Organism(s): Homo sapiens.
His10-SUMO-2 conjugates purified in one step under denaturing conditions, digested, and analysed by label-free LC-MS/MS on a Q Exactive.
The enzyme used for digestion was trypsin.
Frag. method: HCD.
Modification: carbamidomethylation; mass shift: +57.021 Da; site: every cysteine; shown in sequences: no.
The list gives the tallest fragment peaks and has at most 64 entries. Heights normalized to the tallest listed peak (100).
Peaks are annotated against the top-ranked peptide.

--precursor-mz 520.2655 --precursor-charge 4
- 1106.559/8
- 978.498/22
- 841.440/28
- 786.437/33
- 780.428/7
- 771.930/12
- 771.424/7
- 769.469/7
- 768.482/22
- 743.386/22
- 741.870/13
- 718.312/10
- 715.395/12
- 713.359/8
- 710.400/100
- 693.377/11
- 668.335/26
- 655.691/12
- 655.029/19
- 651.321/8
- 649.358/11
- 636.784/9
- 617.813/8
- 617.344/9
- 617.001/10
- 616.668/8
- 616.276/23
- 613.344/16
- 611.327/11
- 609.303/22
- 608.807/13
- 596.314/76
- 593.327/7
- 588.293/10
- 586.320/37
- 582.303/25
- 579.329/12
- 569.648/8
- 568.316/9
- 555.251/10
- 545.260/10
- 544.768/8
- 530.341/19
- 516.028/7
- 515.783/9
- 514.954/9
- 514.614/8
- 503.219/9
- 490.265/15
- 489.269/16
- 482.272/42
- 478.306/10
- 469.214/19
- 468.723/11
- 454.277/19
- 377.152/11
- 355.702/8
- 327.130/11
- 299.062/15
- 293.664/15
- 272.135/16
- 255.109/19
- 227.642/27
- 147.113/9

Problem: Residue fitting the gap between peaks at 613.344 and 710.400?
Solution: A gap of 97.056 fits proline (P), residue mass 97.053.

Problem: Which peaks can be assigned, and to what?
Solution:
y1 147.113
b2-NH3 255.109
b2 272.135
y5++ 355.702
a4 454.277
b4 482.272
b5 596.314
y9-NH3++ 609.303
y4 613.344
y9++ 617.813
y10++ 668.335
y5-NH3 693.377
y5 710.400
y11++ 741.870
b6 743.386
y6 841.440
y7 978.498
y8 1106.559

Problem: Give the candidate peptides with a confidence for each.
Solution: DRPINFTQQHMPYFRK, 0.99

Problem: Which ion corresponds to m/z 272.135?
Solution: The peak at m/z 272.135 is the ion b2, which here means the first 2 residues (DR), charge 1+.